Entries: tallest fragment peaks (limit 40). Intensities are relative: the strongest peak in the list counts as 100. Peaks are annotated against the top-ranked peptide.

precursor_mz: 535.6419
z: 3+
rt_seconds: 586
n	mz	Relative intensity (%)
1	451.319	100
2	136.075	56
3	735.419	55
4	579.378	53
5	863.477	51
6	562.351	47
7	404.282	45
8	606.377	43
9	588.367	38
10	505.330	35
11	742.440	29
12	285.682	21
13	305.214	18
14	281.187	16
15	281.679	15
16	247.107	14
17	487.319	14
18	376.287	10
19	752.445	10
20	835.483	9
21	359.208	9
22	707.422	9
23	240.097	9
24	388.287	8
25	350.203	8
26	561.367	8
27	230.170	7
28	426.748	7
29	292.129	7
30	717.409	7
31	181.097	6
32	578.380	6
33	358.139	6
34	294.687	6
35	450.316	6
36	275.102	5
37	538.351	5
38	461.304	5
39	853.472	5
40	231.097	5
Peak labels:
| m/z | ion |
|---|---|
| 136.075 | immonium Y |
| 231.097 | int(TE) |
| 281.679 | y2-NH3++ |
| 292.129 | int(QY) |
| 305.214 | cleaved tag |
| 376.287 | a1+ |
| 404.282 | b1+ |
| 451.319 | y1+ |
| 487.319 | b2-H2O+ |
| 505.330 | b2+ |
| 561.367 | y2-H2O+ |
| 562.351 | y2-NH3+ |
| 578.380 | a3+ |
| 579.378 | y2+ |
| 588.367 | b3-H2O+ |
| 606.377 | b3+ |
| 707.422 | a4+ |
| 717.409 | b4-H2O+ |
| 735.419 | b4+ |
| 742.440 | y3+ |
| 835.483 | a5+ |
| 853.472 | y4-NH3+ |
| 863.477 | b5+ |
Candidate sequences:
1. (+304.21)-VTTEQYQK(+304.21) (prob. 0.99)
Modified residues: a TMTpro tag on the N-terminus and a TMTpro tag on K8
Monoisotopic mass: 1603.9067 Da
Intensity explained: 82%
Backbone bonds with an ion: 7 of 7
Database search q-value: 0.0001
From protein: MICOS complex subunit MIC19 (CHCHD3, Q9NX63)
Position in protein: 158-165
Species: Homo sapiens

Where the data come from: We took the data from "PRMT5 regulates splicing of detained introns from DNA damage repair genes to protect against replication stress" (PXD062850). Organism: Homo sapiens. Recorded for this sample: material: Merkel cell carcinoma cells. The digest was prepared with trypsin. Fragmentation: HCD; instrument: Orbitrap Eclipse.